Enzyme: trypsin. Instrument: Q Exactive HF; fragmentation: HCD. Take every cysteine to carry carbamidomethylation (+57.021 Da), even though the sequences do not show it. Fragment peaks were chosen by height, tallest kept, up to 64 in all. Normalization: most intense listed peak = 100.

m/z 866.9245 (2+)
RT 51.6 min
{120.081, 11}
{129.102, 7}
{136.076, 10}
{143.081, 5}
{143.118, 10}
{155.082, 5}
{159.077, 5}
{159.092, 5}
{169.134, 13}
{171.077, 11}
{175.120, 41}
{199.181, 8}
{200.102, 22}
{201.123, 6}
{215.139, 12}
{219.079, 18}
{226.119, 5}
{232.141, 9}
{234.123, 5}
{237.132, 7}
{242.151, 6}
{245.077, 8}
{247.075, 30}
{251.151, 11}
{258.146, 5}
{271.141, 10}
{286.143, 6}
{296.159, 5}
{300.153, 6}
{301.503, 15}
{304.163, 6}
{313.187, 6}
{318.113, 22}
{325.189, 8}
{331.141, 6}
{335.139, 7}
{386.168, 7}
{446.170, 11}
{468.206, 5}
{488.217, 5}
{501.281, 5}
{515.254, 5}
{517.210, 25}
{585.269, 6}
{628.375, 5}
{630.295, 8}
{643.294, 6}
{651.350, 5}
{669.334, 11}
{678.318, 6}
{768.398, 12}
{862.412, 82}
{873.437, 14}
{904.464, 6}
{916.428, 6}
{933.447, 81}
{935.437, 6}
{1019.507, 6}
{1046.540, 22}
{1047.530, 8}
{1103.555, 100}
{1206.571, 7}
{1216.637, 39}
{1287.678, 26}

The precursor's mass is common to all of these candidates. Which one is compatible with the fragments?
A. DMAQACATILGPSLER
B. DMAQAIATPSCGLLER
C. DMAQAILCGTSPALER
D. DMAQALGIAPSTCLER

(D)
How many b and y ions does each candidate match? 8 for A, 10 for B, 10 for C and 13 for D.

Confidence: firm, 99%
Explained peaks:
175.120 → y1
200.102 → internal-AQ
219.079 → a2
242.151 → internal-ALG
247.075 → b2
271.141 → internal-AQA
286.143 → internal-PST
304.163 → y2
313.187 → internal-QAL
318.113 → b3
446.170 → b4
515.254 → y9-NH3^2
517.210 → b5
630.295 → b6
862.412 → y7
916.428 → y8-NH3
933.447 → y8
1046.540 → y9
1103.555 → y10
1216.637 → y11
1287.678 → y12